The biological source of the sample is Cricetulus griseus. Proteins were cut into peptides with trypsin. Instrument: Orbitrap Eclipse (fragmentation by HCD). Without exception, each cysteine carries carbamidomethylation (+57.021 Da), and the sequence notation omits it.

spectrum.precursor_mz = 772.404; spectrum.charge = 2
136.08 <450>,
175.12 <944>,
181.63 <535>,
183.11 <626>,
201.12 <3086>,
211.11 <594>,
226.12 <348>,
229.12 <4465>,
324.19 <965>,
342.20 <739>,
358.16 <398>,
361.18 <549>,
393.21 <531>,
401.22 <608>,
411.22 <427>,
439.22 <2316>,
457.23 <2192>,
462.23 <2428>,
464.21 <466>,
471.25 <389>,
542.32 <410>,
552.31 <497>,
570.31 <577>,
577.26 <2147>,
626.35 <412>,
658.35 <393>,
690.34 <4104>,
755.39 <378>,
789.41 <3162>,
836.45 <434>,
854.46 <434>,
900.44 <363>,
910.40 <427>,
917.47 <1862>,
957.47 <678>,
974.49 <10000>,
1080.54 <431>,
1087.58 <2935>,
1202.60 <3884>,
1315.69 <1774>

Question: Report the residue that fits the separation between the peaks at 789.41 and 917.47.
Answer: The difference is 128.06, which corresponds to glutamine (Q), residue mass 128.06.

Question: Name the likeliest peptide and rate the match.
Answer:
  EVLDLGQVLDTGER (very high, 99%)

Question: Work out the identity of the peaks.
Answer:
y1: 175.12
a2: 201.12
b2-H2O: 211.11
b2: 229.12
b3-H2O: 324.19
b3: 342.20
y3: 361.18
b4-H2O: 439.22
b4: 457.23
y4: 462.23
a5: 542.32
b5-H2O: 552.31
b5: 570.31
y5: 577.26
y12++: 658.35
y6: 690.34
b7: 755.39
y7: 789.41
b8-H2O: 836.45
b8: 854.46
y8-NH3: 900.44
y8: 917.47
y9-NH3: 957.47
y9: 974.49
y10: 1087.58
y11: 1202.60
y12: 1315.69

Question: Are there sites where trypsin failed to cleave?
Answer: None were missed.